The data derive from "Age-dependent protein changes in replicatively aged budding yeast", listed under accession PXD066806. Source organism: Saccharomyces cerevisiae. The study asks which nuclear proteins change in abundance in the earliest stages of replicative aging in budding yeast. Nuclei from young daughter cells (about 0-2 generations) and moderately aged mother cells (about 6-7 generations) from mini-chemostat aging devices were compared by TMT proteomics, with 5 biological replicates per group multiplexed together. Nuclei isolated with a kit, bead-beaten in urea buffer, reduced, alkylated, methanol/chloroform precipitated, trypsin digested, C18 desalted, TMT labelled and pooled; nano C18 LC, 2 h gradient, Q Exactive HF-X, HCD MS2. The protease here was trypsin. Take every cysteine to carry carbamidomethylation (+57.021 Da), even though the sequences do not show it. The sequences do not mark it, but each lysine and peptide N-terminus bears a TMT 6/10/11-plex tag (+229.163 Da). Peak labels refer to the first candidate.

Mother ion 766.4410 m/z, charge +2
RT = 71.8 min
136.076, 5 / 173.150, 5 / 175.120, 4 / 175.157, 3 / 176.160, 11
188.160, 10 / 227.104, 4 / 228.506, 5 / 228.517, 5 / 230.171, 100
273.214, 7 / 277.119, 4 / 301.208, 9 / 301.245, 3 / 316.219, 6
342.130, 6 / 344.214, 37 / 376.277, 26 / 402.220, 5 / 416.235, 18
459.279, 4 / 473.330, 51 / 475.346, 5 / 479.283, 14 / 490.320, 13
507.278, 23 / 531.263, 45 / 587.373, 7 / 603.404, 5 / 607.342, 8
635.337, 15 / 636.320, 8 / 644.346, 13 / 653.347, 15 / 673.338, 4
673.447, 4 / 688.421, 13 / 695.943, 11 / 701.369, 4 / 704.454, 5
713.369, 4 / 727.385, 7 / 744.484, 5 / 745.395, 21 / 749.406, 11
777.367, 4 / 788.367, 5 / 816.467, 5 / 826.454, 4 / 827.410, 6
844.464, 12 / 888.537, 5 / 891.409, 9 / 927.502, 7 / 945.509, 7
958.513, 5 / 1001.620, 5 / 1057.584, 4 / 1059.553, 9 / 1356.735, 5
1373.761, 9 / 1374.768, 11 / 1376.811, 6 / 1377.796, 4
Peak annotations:
376.277 → y1
473.330 → y2
587.373 → y3
688.421 → y4
888.537 → y6
1001.620 → y7
301.208 → b1
416.235 → b2
531.263 → b3
644.346 → b4
745.395 → b5
844.464 → b6
945.509 → b7
1059.553 → b8
607.342 → y9-H2O 2+
727.385 → b5-H2O
826.454 → b6-H2O
927.502 → b7-H2O
273.214 → a1
816.467 → a6
230.171 → intact tag
Rank 1: ADDLTVTNPK
Confidence: confident
Elemental formula: C61[13C]8H116N14[15N]2O22
Calculated monoisotopic mass: 1530.8659 Da
Precursor mass error: +1.0 ppm
Cleavages seen: 9 of 9
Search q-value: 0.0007
Protein's organism: Saccharomyces cerevisiae
Termini: one end was not made by the enzyme
Residues whose order the peaks leave open: none